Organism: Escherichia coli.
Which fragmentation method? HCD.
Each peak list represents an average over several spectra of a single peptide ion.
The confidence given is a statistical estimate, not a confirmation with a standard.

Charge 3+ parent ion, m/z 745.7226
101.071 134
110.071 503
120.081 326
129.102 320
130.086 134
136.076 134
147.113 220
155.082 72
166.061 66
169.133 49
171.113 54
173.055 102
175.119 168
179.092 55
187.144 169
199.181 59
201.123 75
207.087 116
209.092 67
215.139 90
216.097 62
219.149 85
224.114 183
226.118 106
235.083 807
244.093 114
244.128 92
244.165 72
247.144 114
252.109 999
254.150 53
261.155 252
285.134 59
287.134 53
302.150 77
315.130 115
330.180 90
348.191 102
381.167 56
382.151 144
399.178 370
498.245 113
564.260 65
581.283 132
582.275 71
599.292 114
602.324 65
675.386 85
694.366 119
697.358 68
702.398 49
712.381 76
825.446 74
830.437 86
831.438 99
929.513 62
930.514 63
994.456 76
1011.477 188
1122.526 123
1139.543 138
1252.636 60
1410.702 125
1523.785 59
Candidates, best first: {"NHFVTILGTIQGEQPGFINK and a sodium ion in place of a proton (+21.982 Da), position not fixed by the fragments": 0.99}
Assignments: 101.071 -> imm(Q), 110.071 -> imm(H), 120.081 -> imm(F), 129.102 -> y1-18, 130.086 -> y1-17, 147.113 -> y1, 155.082 -> int PG, 171.113 -> int LG, 187.144 -> int TI-28, 201.123 -> int VT, 215.139 -> int TI, 219.149 -> int FV-28, 224.114 -> a2, 226.118 -> int QP, 235.083 -> b2-17, 244.128 -> y2-17, 247.144 -> int FV, 252.109 -> b2, 261.155 -> y2, 285.134 -> int HF, 302.150 -> int PGF, 330.180 -> int FVT-18, 348.191 -> int FVT, 381.167 -> b3-18, 382.151 -> b3-17, 399.178 -> b3, 498.245 -> b4, 581.283 -> b5-18, 582.275 -> b5-17, 599.292 -> b5, 675.386 -> y6, 694.366 -> b6-18, 712.381 -> b6, 994.456 -> y9-17, 1011.477 -> y9, 1122.526 -> y10-17, 1139.543 -> y10, 1252.636 -> y11, 1410.702 -> y13, 1523.785 -> y14